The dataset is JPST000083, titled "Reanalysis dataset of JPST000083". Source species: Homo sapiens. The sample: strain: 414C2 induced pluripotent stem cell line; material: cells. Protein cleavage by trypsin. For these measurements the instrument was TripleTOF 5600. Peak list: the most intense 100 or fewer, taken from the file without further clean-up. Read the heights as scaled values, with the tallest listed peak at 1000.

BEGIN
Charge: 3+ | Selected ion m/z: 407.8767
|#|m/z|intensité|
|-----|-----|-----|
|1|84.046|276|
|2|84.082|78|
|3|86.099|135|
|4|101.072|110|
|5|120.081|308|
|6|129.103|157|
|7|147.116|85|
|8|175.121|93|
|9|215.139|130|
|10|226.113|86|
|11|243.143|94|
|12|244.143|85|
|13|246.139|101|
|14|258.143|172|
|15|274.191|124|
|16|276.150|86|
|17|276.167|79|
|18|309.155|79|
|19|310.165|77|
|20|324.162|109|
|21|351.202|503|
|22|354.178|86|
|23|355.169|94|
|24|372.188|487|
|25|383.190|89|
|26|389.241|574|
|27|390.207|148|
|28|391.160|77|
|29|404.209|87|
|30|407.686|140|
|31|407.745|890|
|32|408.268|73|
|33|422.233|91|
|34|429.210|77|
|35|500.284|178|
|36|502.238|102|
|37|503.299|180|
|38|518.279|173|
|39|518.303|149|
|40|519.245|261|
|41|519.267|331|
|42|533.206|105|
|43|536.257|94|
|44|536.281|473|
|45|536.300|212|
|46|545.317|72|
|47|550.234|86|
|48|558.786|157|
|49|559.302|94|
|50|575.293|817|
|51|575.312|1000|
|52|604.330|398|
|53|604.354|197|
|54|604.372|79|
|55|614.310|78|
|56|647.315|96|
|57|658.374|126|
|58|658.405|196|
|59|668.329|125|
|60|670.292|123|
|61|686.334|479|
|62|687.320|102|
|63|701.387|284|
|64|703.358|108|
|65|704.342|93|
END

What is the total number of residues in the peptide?
Residue count: 10.

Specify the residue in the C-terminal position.
The residue is lysine (K).

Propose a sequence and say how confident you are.
1. KNEFQGELEK 99%

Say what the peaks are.
84.082,immonium K-NH3
86.099,immonium L/I
101.072,immonium Q
120.081,immonium F
129.103,y1-H2O
243.143,b2
258.143,y2-H2O
276.150,y2
324.162,b5++
354.178,b3-H2O
372.188,b3
389.241,y3
391.160,int. NEF
502.238,b4-NH3
518.279,y4
519.267,b4
575.312,y5
647.315,b5
686.334,b6-H2O
687.320,b6-NH3
703.358,y6
704.342,b6

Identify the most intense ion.
The annotation at m/z 575.312 is y5, which stands for the last 5 residues (GELEK), charge 1+.

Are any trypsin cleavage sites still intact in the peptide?
Count: 1. Location: after K1.

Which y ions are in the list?
y2, y3, y4, y5 and y6.